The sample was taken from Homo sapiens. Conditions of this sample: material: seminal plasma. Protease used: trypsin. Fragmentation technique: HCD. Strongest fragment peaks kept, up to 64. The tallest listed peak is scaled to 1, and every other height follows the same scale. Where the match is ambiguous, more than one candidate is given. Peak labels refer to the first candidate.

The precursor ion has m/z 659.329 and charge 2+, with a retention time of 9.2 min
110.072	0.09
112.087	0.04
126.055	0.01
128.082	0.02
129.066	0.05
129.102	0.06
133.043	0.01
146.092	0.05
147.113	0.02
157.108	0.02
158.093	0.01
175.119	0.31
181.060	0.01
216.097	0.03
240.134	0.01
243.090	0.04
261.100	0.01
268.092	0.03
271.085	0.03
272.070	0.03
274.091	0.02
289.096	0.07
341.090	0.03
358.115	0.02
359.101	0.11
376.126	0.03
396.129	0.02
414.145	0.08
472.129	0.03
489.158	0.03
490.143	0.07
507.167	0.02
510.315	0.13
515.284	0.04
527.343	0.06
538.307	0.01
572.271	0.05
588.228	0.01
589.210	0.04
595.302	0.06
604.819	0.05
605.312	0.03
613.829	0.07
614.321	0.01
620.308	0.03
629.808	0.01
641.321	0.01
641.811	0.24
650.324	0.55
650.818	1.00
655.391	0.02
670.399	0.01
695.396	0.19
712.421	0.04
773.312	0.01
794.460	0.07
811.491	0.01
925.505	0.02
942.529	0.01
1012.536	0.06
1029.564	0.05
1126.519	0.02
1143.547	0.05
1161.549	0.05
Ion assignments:
* 175.119 = y1 +R
* 527.343 = y4 +PVR
* 655.391 = y5 +Q
* 712.421 = y6 +G
* 811.491 = y7 +V
* 942.529 = y8 +M
* 1029.564 = y9 +S
* 515.284 = y9++
* 595.302 = y10++ +C[Carbamidomethyl]
* 289.096 = b2 +QC[Carbamidomethyl]
* 376.126 = b3 +S
* 507.167 = b4 +M
* 1143.547 = b10
* 572.271 = b10++
* 157.108 = y1-H2O
* 158.093 = y1-NH3
* 510.315 = y4-NH3
* 695.396 = y6-NH3
* 794.460 = y7-NH3
* 925.505 = y8-NH3
* 1012.536 = y9-NH3
* 271.085 = b2-H2O
* 272.070 = b2-NH3
* 358.115 = b3-H2O
* 359.101 = b3-NH3
* 489.158 = b4-H2O
* 490.143 = b4-NH3
* 588.228 = b5-H2O
* 589.210 = b5-NH3
* 773.312 = b7-H2O
* 1126.519 = b10-NH3
* 261.100 = a2
* 650.324 = parent-H2O++
* 650.818 = parent-NH3++
* 112.087 = imm R-NH3
* 133.043 = imm C(cam)
Peptide candidates:
1. QC[Carbamidomethyl]SMVGQPVRR [0.99]
Molecular formula: C52H92N20O16S2 | Matched intensity: 74% | Bond coverage: 8 of 10 | Neutral mass: 1316.643 Da